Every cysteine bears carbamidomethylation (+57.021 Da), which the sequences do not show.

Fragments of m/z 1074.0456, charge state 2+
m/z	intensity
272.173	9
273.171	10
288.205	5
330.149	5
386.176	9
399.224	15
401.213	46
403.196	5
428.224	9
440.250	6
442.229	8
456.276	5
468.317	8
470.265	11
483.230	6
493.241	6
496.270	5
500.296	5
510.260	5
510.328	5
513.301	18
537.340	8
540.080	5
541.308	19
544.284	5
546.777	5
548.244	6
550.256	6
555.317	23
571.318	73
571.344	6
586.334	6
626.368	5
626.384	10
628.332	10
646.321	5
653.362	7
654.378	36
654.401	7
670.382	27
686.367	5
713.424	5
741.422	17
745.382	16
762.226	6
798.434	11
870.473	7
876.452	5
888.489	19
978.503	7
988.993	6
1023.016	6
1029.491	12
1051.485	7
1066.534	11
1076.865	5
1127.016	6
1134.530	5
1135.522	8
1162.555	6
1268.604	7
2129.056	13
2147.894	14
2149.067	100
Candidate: LVADAAISFTDNCVVGIEPR
Confidence: high, 99%
PTMs: only the fixed ones; Chemical formula: C93H151N25O31S; Mass error: +1.8 ppm; Share of listed intensity explained: 40%; Protein: Fumarate hydratase class II (fumC, Q9A6I5); Protein positions: 375-394; Observed mass: 2146.077 Da
Ion assignments: y2 +PR (272.173) | y3 +E (401.213) | y5 +GI (571.318) | y6 +V (670.382) | b4 (399.224) | b5 +A (470.265) | b6 +A (541.308) | b7 +I (654.378) | b8 +S (741.422) | b9 +F (888.489) | y6-NH3 (653.362) | b9-H2O (870.473) | a6 (513.301) | a8 (713.424)

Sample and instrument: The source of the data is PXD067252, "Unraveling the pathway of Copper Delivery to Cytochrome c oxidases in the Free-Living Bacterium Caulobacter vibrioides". The specimen is from Caulobacter vibrioides NA1000. The sample: strain: NA1000; material: whole cells. Digested with trypsin. Note that the instrument was timsTOF Pro.